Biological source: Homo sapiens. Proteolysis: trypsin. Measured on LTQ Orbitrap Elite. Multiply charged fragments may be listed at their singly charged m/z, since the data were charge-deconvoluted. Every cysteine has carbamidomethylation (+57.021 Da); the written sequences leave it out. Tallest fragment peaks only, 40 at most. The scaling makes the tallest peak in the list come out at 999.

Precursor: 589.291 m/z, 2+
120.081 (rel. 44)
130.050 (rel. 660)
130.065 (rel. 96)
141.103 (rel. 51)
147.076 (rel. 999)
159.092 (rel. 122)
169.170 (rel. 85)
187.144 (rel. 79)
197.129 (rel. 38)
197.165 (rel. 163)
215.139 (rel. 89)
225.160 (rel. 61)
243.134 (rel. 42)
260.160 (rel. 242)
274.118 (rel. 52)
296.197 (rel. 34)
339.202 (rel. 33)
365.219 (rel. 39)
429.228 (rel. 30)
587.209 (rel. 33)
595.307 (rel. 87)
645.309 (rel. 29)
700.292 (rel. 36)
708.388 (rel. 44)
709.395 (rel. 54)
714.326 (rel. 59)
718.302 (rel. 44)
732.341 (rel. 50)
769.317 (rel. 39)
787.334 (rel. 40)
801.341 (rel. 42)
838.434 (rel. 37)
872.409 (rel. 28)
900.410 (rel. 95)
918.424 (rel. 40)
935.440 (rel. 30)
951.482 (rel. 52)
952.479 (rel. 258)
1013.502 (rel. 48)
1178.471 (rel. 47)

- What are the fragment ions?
  y1 +Q = 147.076, y2 +L = 260.160, b2 +LT = 215.139, b6 = 645.309, b7 +S = 732.341, b8 +W = 918.424, y1-NH3 = 130.050, y2-NH3 = 243.134, b2-H2O = 197.129, b3-H2O = 296.197, b7-H2O = 714.326, b8-H2O = 900.410, b9-H2O = 1013.502, a2 = 187.144, internal SW = 274.118, imm. W = 159.092

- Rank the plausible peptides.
  1. LTVDTDSWLQ | very strong, 99%

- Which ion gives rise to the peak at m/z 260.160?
  You are looking at y2 at m/z 260.160, which corresponds to the last 2 residues (LQ), charge 1+.

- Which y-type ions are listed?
  y1 and y2.

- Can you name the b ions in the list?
  b2, b6, b7 and b8.

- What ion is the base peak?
  The ion y1 gives the peak at m/z 147.076; it corresponds to the last residue (Q), charge 1+.